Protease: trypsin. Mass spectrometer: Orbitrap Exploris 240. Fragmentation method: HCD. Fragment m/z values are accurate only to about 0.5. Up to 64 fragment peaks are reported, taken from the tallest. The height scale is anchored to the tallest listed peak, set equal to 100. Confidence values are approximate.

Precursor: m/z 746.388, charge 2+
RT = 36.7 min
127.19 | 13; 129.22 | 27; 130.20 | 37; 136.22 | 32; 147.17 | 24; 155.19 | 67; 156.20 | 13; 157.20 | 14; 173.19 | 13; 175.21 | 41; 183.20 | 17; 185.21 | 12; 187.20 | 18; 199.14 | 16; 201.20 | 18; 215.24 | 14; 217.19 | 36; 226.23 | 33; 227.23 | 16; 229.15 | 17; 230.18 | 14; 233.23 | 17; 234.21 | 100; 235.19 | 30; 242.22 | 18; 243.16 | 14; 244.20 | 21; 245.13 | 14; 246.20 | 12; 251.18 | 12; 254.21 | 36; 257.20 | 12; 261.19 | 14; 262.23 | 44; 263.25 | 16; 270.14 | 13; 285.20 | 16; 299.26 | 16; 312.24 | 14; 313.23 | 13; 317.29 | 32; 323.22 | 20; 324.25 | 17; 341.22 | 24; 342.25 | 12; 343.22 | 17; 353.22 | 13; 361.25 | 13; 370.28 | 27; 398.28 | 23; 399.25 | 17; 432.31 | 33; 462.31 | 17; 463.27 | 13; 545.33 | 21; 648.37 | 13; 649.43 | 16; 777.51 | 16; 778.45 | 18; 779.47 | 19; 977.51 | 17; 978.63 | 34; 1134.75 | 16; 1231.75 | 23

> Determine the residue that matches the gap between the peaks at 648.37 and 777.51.
The gap amounts to 129.14; the matching residue is glutamate (E) at residue mass 129.04.

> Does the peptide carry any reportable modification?
Nope.

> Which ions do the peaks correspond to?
{"y1-18": 129.22, "y1-17": 130.20, "y1": 147.17, "a2": 234.21, "b2-18 or y2-18": 244.20, "y2 or b2": 262.23, "b3-18": 341.22, "y3-18": 343.22, "y3": 361.25, "b4-18": 398.28, "y4": 462.31, "y6": 648.37, "y7": 777.51, "y9": 977.51}

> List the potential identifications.
NFPGVSIESVTVDK, 0.98

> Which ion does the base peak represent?
That peak, m/z 234.21, is a2: the first 2 residues (NF), charge 1+, minus CO.

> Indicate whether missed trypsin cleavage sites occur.
The peptide contains none.

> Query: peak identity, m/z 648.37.
The ion y6 gives the peak at m/z 648.37; it corresponds to the last 6 residues (SVTVDK), charge 1+.